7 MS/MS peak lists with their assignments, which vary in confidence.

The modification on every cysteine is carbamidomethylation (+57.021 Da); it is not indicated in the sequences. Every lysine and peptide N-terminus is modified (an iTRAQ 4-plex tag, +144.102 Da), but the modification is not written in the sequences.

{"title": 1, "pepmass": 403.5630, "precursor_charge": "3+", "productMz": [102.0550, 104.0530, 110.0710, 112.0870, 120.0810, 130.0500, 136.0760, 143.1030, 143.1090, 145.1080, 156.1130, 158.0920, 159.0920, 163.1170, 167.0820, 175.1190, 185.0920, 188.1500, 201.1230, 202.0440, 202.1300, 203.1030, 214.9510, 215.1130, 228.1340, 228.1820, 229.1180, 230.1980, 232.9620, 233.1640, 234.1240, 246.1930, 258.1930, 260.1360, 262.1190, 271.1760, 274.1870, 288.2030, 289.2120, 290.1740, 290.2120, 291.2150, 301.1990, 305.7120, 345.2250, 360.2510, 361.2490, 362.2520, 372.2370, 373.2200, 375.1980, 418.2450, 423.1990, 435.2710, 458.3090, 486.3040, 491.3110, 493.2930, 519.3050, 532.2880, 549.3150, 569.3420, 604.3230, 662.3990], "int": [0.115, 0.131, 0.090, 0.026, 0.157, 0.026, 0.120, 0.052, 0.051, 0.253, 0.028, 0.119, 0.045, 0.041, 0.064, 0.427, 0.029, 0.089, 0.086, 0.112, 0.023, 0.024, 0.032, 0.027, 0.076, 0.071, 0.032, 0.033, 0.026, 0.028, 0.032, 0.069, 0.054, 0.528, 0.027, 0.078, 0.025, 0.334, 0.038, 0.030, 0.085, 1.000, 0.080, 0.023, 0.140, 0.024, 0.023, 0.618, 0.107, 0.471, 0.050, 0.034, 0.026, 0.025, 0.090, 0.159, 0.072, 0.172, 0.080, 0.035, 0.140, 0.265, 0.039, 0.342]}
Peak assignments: 291.2150 is y_1 +K, 362.2520 is y_2 +A, 493.2930 is y_3 +M, 260.1360 is b_1 +D, 373.2200 is b_2 +I, 486.3040 is b_3 +L, 274.1870 is y_1-NH3, 604.3230 is y_4-H2O, 569.3420 is b_4-H2O, 345.2250 is a_2, 458.3090 is a_3, 102.0550 is imm E, 104.0530 is imm M, 145.1080 is intact tag
Candidate peptides:
1) DILTEMAK	0.99
Formula: C47[13C]6H93N11[15N]2O16S
Error: -4.5 ppm
Explained intensity: 52%
Residues whose order the peaks leave open: T4-E5

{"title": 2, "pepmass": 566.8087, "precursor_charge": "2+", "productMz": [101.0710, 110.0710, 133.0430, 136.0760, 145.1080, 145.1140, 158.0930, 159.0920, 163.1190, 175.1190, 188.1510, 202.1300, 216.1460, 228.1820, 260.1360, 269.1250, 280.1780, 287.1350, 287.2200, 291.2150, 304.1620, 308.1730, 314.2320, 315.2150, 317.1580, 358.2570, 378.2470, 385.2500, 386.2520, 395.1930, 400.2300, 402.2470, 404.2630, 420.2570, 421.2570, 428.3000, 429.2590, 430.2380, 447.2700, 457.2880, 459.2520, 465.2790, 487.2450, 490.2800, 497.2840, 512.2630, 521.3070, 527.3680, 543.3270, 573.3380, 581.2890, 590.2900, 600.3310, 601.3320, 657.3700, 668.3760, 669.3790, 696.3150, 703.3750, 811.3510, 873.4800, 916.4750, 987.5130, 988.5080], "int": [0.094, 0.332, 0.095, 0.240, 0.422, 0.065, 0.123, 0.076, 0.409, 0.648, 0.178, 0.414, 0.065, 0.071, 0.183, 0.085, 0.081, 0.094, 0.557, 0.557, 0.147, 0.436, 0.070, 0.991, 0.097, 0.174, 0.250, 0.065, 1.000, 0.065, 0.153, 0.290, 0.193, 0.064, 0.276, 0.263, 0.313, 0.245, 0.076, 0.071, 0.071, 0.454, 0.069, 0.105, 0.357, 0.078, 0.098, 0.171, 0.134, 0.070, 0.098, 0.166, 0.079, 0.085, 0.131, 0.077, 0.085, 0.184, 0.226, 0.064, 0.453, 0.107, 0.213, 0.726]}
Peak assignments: 175.1190 is y_1 +R, 304.1620 is y_2 +E, 590.2900 is y_5 +NTA, 703.3750 is y_6 +L, 873.4800 is y_8 +GL, 260.1360 is b_1 +D, 317.1580 is b_2 +G, 430.2380 is b_3 +L, 543.3270 is b_4 +L, 657.3700 is b_5 +N, 158.0930 is y_1-NH3, 287.1350 is y_2-NH3, 402.2470 is a_3, 145.1080 is intact tag
Candidate peptides:
1) DGLLNTAER	0.99
Formula: C44[13C]3H81N14[15N]O17
Error: +2.0 ppm
Explained intensity: 23%
Residues whose order the peaks leave open: T6-A7

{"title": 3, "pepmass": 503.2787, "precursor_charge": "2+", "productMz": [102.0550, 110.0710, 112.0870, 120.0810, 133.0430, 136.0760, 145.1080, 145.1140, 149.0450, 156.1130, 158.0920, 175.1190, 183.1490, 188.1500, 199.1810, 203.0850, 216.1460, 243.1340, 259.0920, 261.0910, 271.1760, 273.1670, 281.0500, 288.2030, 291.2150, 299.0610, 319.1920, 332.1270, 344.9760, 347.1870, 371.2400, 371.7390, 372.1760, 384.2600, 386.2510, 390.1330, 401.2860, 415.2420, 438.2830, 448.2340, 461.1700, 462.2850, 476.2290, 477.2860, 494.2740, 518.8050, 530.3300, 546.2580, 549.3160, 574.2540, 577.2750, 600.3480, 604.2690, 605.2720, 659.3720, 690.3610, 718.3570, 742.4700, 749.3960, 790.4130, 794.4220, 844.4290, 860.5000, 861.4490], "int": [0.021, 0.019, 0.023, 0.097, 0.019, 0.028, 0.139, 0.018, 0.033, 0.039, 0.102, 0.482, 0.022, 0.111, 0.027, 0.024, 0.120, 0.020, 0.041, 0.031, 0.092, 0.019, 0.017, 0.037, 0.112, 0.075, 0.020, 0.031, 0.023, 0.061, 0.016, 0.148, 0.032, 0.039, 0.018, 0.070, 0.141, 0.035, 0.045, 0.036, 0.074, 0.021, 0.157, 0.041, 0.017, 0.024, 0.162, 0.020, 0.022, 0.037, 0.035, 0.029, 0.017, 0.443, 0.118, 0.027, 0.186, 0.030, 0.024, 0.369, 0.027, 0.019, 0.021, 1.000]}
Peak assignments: 175.1190 is y_1 +R, 288.2030 is y_2 +L, 401.2860 is y_3 +L, 530.3300 is y_4 +E, 659.3720 is y_5 +E, 790.4130 is y_6 +M, 216.1460 is b_1 +A, 347.1870 is b_2 +M, 476.2290 is b_3 +E, 605.2720 is b_4 +E, 718.3570 is b_5 +L, 158.0920 is y_1-NH3, 271.1760 is y_2-NH3, 384.2600 is y_3-NH3, 188.1500 is a_1, 319.1920 is a_2, 448.2340 is a_3, 577.2750 is a_4, 690.3610 is a_5, 494.2740 is prec-H2O(2+), 243.1340 is EL internal, 259.0920 is EE internal, 261.0910 is ME internal, 372.1760 is EEL internal, 390.1330 is MEE internal, 102.0550 is imm E, 112.0870 is imm R-NH3, 145.1080 is intact tag
Candidate peptides:
1) AMEELLR	0.98
Formula: C40[13C]3H76N11[15N]O13S
Error: -1.8 ppm
Explained intensity: 58%
Residues whose order the peaks leave open: none

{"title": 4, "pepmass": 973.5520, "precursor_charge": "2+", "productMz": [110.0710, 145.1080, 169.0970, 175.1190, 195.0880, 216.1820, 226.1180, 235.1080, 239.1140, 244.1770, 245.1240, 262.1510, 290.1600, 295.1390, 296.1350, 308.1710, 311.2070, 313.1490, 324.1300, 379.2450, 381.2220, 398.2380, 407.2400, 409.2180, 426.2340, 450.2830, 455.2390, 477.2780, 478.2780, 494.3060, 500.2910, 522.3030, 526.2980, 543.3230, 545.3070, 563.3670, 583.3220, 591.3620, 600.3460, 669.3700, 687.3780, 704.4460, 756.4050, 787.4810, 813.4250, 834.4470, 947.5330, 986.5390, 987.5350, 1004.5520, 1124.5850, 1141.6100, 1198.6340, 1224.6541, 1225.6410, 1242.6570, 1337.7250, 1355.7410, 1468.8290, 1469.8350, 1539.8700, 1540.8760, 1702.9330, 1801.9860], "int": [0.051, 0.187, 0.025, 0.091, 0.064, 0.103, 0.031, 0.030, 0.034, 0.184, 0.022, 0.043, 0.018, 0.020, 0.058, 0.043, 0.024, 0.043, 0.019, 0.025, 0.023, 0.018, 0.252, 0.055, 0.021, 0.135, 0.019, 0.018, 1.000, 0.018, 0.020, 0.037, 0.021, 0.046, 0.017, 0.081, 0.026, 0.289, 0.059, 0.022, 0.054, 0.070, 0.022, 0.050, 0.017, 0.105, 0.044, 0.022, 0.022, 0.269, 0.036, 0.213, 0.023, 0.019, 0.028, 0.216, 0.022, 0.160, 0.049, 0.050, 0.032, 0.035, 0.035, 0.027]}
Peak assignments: 175.1190 is y_1 +R, 262.1510 is y_2 +S, 543.3230 is y_5 +PAI, 600.3460 is y_6 +G, 687.3780 is y_7 +S, 834.4470 is y_8 +F, 947.5330 is y_9 +I, 1004.5520 is y_10 +G, 1141.6100 is y_11 +H, 1242.6570 is y_12 +T, 1355.7410 is y_13 +L, 1468.8290 is y_14 +I, 1539.8700 is y_15 +A, 1702.9330 is y_16 +Y, 244.1770 is b_1 +V, 407.2400 is b_2 +Y, 478.2780 is b_3 +A, 591.3620 is b_4 +I, 704.4460 is b_5 +L, 500.2910 is b_8(2+) +THG, 245.1240 is y_2-NH3, 526.2980 is y_5-NH3, 583.3220 is y_6-NH3, 669.3700 is y_7-H2O, 409.2180 is y_8-NH3(2+), 986.5390 is y_10-H2O, 1124.5850 is y_11-NH3, 1224.6541 is y_12-H2O, 1225.6410 is y_12-NH3, 1337.7250 is y_13-H2O, 787.4810 is b_6-H2O, 216.1820 is a_1, 379.2450 is a_2, 450.2830 is a_3, 563.3670 is a_4, 169.0970 is PA internal, 195.0880 is HG internal, 226.1180 is GPA internal, 235.1080 is YA internal, 239.1140 is TH internal, 296.1350 is THG internal, 308.1710 is HGI internal, 313.1490 is SGPA internal, 455.2390 is HGIF internal, 110.0710 is imm H, 145.1080 is intact tag, 987.5350 is y_10-H2O M+1, 1469.8350 is y_14 M+1, 1540.8760 is y_15 M+1
Candidate peptides:
1) VYAILTHGIFSGPAISR	0.99
Formula: C88[13C]3H144N23[15N]O23
Error: -0.7 ppm
Explained intensity: 93%
Residues whose order the peaks leave open: P13-I15

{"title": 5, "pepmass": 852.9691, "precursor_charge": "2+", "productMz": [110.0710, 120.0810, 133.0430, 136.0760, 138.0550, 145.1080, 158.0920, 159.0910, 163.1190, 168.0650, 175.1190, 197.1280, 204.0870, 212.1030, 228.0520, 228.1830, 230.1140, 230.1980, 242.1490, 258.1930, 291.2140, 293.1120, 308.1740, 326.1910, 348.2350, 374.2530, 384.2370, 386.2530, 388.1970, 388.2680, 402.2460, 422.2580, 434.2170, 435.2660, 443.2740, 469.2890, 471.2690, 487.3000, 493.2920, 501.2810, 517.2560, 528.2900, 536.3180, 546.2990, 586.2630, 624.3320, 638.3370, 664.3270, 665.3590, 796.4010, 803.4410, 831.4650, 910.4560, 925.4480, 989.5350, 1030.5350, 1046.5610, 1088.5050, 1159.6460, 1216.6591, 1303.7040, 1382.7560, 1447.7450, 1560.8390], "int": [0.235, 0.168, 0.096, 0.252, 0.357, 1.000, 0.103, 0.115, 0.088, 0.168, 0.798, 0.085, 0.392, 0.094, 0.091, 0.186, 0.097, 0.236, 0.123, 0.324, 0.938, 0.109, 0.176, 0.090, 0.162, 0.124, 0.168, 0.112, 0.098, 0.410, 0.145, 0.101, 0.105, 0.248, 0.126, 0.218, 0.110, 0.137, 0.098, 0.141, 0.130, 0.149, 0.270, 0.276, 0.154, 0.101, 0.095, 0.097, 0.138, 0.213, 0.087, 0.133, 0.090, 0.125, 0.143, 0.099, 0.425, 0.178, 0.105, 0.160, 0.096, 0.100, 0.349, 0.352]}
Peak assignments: 175.1190 is y_1 +R, 831.4650 is y_8, 989.5350 is y_10 +SA, 1046.5610 is y_11 +G, 1159.6460 is y_12 +L, 1216.6591 is y_13 +G, 1303.7040 is y_14 +S, 1447.7450 is y_16 +GS, 258.1930 is b_1 +L, 402.2460 is b_3 +GS, 546.2990 is b_5 +SG, 803.4410 is b_8 +LGS, 158.0920 is y_1-NH3, 384.2370 is b_3-H2O, 471.2690 is b_4-H2O, 528.2900 is b_5-H2O, 1030.5350 is b_11-H2O, 230.1980 is a_1, 374.2530 is a_3, 242.1490 is AAV internal, 145.1080 is intact tag
Candidate peptides:
1) LGSSGLGSASSIQAAVR	0.99
Formula: C68[13C]3H125N22[15N]O25
Error: -3.0 ppm
Explained intensity: 40%
Residues whose order the peaks leave open: G2-S3, S10-V16

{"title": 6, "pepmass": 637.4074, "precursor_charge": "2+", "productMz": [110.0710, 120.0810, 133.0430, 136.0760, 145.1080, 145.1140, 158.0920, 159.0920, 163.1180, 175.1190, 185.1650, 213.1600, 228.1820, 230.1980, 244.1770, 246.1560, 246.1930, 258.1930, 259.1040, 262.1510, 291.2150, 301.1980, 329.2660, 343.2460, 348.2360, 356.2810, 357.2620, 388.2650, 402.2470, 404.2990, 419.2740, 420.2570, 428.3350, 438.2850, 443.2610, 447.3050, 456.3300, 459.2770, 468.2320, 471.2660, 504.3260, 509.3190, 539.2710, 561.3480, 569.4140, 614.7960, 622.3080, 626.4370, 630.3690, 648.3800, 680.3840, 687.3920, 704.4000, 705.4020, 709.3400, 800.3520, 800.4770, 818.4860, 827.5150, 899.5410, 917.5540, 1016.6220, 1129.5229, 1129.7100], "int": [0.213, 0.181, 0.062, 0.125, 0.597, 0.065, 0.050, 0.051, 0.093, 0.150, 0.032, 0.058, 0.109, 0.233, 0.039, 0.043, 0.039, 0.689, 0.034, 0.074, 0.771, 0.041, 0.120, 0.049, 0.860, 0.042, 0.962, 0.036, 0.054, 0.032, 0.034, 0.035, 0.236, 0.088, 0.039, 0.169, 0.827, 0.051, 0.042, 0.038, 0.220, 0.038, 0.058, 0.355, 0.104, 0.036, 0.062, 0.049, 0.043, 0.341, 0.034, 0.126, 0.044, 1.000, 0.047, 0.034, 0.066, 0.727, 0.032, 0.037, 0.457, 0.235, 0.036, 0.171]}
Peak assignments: 291.2150 is y_1 +K, 348.2360 is y_2 +G, 447.3050 is y_3 +V, 504.3260 is y_4 +G, 561.3480 is y_5 +G, 648.3800 is y_6 +S, 705.4020 is y_7 +G, 818.4860 is y_8 +L, 917.5540 is y_9 +V, 459.2770 is y_9(2+), 1016.6220 is y_10 +V, 258.1930 is b_1 +L, 357.2620 is b_2 +V, 456.3300 is b_3 +V, 569.4140 is b_4 +L, 626.4370 is b_5 +G, 827.5150 is b_8 +SGG, 630.3690 is y_6-H2O, 687.3920 is y_7-H2O, 800.4770 is y_8-H2O, 899.5410 is y_9-H2O, 230.1980 is a_1, 329.2660 is a_2, 428.3350 is a_3, 185.1650 is VL-CO internal, 213.1600 is VL internal, 259.1040 is GSGG internal, 145.1080 is intact tag
Candidate peptides:
1) LVVLGSGGVGK	0.50
2) LVVIGSGGVGK	0.50
I/L variants: identical fragment masses.

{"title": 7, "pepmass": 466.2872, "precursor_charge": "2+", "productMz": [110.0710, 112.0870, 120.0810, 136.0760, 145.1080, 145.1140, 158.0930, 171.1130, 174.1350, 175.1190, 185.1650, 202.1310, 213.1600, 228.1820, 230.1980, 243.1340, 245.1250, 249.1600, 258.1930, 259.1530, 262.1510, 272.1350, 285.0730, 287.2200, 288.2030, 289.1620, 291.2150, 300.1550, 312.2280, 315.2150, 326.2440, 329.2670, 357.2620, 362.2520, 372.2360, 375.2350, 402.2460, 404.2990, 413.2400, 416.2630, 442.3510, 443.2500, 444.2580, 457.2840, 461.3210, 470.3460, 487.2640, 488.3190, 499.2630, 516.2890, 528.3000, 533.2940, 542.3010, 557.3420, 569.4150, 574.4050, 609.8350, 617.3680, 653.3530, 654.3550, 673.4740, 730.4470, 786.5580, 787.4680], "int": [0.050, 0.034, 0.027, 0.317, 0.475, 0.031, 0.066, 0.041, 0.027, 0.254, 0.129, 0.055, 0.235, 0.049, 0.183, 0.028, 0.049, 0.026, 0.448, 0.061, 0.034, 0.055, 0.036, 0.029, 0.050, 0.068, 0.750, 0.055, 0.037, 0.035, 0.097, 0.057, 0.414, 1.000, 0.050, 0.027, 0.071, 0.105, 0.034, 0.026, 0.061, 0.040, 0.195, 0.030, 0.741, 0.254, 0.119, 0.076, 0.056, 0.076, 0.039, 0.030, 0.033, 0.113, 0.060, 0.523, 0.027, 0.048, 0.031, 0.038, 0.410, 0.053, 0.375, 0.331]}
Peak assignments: 175.1190 is y_1 +R, 262.1510 is y_2 +S, 375.2350 is y_3 +I, 488.3190 is y_4 +I, 617.3680 is y_5 +E, 730.4470 is y_6 +L, 202.1310 is b_1 +G, 315.2150 is b_2 +L, 444.2580 is b_3 +E, 557.3420 is b_4 +I, 158.0930 is y_1-NH3, 245.1250 is y_2-NH3, 174.1350 is a_1, 287.2200 is a_2, 416.2630 is a_3, 457.2840 is prec-H2O(2+), 112.0870 is imm R-NH3, 145.1080 is intact tag
Candidate peptides:
1) GLEIISR	0.75
2) GLELLSR	0.15
I/L variants: identical fragment masses.

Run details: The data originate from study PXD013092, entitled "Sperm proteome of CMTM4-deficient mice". Species sampled: Mus musculus. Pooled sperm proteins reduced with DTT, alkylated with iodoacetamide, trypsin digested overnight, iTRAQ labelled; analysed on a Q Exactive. Recorded for this sample: material: sperm; itraq mix: Cmtm4 knockout and wild type. Proteolytic enzyme: trypsin. Measurements were performed with Q Exactive as the instrument.